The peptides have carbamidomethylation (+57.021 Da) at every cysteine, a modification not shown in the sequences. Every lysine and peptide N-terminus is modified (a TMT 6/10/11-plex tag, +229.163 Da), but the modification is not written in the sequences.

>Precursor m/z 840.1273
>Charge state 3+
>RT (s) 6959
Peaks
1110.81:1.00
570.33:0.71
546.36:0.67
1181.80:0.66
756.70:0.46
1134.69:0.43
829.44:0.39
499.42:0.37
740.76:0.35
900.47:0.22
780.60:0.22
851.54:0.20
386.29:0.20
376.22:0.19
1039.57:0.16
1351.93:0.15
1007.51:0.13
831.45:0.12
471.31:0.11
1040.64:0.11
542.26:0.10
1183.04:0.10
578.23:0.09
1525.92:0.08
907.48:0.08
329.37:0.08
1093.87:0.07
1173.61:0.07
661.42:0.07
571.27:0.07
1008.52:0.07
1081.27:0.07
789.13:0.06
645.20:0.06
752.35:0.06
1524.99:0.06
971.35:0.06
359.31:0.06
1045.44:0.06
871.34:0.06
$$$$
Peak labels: y1+ (376.22), y3+ (578.23), y8+ (1007.51), y10++ (740.76), y15++ (1045.44), b7+ (1039.57), b9++ (756.70), y11-H2O++ (789.13), b6-NH3+ (907.48), y8+ 13C (1008.52), b7+ 13C (1040.64)
What it could be:
* EAFSLFDKDGDGSITTK - 90%
Matched intensity: 21% | Backbone bonds with an ion: 5 of 16 | From protein: Calmodulin-related protein (PAPYR_3630, A0ABQ8UM40) | Protein positions: 1404-1420 | Measured neutral mass: 2517.360 Da

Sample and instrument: Organism(s): Paratrimastix pyriformis. The study maps the subcellular proteome of the free-living anaerobic flagellate Paratrimastix pyriformis, which has reduced mitochondria, using LOPIT. Differential centrifugation fractions were TMT-labelled, pooled into one multiplex and split into high-pH reversed-phase fractions, to assign proteins to organelles including those of one-carbon folate metabolism. Conditions of this sample: material: cells; tmt channels: differential centrifugation subcellular fractions (LOPIT). Protein cleavage by trypsin. How were the spectra acquired? On Orbitrap Fusion, using CID. MS2 resolution: low (0.5 m/z tolerance).